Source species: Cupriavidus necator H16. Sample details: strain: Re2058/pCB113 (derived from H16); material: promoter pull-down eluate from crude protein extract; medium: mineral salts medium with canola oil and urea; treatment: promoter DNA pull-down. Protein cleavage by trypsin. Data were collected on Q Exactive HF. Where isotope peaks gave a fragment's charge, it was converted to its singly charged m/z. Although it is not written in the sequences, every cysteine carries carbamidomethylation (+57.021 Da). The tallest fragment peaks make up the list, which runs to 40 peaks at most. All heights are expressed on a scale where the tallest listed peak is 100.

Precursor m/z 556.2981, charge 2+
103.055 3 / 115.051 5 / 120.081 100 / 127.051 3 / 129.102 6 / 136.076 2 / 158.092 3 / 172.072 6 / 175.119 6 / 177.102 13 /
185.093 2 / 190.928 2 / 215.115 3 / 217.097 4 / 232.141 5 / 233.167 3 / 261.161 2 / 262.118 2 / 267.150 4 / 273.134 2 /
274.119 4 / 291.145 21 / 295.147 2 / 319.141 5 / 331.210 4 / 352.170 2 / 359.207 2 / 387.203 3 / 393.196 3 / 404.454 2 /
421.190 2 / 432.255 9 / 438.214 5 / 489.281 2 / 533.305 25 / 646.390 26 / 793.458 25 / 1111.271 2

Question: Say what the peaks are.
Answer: y1 (175.12) | y2 (232.14) | y3 (331.21) | y4 (432.26) | y5 (533.31) | y6 (646.39) | y7 (793.46) | b2 (115.05) | b3 (172.07) | b4 (319.14) | y1-NH3 (158.09) | y2-NH3 (215.12) | a4 (291.15) | FL-CO internal (233.17) | FL internal (261.16) | GGF internal (262.12) | FF-CO internal (267.15) | FF internal (295.15) | F immonium (120.08)

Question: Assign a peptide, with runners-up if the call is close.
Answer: GGGFFLTTVGR
Assignment confidence: 99%
Could also be: none in contention

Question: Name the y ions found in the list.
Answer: y1, y2, y3, y4, y5, y6 and y7.

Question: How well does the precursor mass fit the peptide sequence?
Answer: Calculated m/z: 556.2984; error: -0.5 ppm.

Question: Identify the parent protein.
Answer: DNA topoisomerase (topB, Q0K5G1), residues 185 to 195.